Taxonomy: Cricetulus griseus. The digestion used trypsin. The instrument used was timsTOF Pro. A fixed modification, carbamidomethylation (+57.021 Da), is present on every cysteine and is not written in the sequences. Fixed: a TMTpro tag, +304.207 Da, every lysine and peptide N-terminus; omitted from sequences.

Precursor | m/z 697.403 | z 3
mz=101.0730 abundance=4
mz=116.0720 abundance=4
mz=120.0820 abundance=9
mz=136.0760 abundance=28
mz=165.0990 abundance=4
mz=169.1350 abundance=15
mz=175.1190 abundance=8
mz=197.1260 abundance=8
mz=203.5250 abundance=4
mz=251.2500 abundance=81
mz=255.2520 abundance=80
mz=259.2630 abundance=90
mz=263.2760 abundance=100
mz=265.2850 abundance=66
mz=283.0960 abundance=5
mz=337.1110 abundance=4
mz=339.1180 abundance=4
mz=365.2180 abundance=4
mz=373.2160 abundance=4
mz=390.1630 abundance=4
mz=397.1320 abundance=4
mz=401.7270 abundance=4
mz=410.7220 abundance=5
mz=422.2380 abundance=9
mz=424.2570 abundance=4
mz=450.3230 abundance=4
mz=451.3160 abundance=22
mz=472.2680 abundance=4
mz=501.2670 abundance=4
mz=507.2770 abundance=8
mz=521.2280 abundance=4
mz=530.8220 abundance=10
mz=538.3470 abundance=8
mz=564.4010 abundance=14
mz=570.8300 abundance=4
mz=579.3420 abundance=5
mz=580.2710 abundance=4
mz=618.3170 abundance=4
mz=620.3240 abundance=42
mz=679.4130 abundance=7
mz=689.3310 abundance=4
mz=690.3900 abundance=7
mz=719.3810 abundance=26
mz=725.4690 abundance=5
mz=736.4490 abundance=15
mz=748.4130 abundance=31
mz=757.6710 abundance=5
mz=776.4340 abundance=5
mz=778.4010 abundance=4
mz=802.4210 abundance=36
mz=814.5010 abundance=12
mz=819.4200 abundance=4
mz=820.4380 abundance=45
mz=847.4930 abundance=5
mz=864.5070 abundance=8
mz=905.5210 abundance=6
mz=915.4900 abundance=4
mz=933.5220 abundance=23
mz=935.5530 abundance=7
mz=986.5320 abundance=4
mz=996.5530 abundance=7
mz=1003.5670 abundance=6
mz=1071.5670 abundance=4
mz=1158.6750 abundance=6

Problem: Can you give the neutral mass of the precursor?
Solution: The m/z less the proton mass (1.00728), all multiplied by 3, is 2089.187 Da.

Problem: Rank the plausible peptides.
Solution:
#1 EADVTLPPVQGDLK - 99%

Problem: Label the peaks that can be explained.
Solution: 422.2380 = int(PPVQ) | 451.3160 = y1 | 530.8220 = y7++ | 564.4010 = y2 | 570.8300 = y8-NH3++ | 579.3420 = y8++ | 620.3240 = b3 | 719.3810 = b4 | 736.4490 = y4 | 802.4210 = b5-H2O | 820.4380 = b5 | 847.4930 = y5-NH3 | 864.5070 = y5 | 905.5210 = a6 | 933.5220 = b6

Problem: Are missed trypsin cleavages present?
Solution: None.

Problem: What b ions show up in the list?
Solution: b3, b4, b5 and b6.